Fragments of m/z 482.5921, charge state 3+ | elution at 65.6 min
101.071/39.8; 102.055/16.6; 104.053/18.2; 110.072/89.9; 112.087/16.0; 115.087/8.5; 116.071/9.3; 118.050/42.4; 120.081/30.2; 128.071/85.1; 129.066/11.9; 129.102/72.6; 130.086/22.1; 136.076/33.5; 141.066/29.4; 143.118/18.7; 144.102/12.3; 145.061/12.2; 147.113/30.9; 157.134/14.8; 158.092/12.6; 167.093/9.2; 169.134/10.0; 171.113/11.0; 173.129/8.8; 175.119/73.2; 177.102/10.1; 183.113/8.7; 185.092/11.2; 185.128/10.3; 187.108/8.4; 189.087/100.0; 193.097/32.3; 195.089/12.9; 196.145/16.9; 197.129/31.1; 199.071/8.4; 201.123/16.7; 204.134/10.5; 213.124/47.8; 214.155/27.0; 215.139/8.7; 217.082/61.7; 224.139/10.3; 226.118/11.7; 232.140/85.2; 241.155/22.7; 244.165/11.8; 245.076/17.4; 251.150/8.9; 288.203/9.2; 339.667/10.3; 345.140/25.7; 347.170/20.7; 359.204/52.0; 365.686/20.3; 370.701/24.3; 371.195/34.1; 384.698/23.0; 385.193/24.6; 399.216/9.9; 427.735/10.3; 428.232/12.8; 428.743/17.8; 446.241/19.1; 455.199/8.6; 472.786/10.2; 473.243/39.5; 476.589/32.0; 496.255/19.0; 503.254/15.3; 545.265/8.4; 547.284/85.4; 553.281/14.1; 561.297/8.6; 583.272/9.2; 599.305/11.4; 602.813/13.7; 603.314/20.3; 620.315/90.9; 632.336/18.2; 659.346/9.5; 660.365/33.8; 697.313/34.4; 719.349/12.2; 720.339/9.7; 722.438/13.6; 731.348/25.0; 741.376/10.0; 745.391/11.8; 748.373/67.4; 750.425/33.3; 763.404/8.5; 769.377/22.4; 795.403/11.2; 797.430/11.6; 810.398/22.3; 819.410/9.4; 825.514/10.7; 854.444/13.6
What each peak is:
  110.072 H immonium
  547.284 y5
  232.140 y2
  175.119 y1
  101.071 a1
  660.365 y6
  476.589 parent-H2O 3+
  214.155 a2
  385.193 b7-NH3 2+
  384.698 b7-H2O 2+
  769.377 b7-NH3
  347.170 y3
  603.314 y11 2+ isotope
  446.241 y4
  496.255 y9 2+
  112.087 R-NH3 immonium
  553.281 y10 2+
  602.813 y11 2+
  854.444 y8
  428.232 y4-H2O
  158.092 y1-NH3
  797.430 y7
  599.305 b11-NH3 2+
  224.139 b2-H2O
  427.735 y8 2+
  399.216 y7 2+
  659.346 y12 2+
Candidates, best first:
1) QLVNHGHLTVN[Deamidated]GR - 99%
Mods: deamidation on N11
Explained intensity: 31%
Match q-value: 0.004

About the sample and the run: The proteins underwent trypsin digestion. Spectra were recorded on Q Exactive using HCD fragmentation.